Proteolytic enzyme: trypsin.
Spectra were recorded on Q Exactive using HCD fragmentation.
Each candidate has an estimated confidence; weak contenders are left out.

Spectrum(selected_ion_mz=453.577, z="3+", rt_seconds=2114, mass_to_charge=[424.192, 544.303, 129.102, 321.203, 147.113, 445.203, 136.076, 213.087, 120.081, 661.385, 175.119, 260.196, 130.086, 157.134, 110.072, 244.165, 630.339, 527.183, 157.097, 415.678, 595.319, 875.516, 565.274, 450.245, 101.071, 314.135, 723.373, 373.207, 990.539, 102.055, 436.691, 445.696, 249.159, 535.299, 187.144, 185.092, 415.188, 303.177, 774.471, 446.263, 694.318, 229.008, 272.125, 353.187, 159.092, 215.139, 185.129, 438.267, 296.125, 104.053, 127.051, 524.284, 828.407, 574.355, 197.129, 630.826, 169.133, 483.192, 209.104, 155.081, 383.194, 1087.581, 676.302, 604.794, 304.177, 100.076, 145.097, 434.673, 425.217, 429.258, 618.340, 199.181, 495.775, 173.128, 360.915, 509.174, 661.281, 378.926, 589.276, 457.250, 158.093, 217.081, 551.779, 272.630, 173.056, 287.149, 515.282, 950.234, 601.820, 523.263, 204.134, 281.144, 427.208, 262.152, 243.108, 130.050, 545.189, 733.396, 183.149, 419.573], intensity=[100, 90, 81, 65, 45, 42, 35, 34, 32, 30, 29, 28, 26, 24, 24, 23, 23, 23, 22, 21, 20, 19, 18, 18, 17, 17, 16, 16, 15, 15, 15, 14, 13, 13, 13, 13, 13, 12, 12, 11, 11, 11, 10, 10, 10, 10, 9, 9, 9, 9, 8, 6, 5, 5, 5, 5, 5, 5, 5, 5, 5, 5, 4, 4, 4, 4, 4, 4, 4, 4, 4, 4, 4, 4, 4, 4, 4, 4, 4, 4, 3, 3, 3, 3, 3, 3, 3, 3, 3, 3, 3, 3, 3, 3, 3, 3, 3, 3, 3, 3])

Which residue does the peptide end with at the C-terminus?
It is lysine (K).

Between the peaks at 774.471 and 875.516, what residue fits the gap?
Observed 101.045, residue mass 101.048, matched to threonine (T).

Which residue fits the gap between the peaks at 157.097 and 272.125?
The observed gap, 115.028, agrees with the residue mass of aspartate (D), 115.027.

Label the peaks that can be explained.
mz,ion
102.055,immonium E
129.102,a2
130.086,y1-17
147.113,y1
157.097,b2
260.196,y2
272.125,b3
296.125,internal PDT-18
314.135,internal PDT
429.258,y8-18(2+)
438.267,y8(2+)
446.263,y4
495.775,y9(2+)
535.299,y10-18(2+)
544.303,y10(2+)
574.355,y5
601.820,y11(2+)
630.339,y12(2+)
661.385,y6
774.471,y7
875.516,y8
990.539,y9
1087.581,y10

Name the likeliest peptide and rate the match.
VGDPDTLSKGELK (0.99)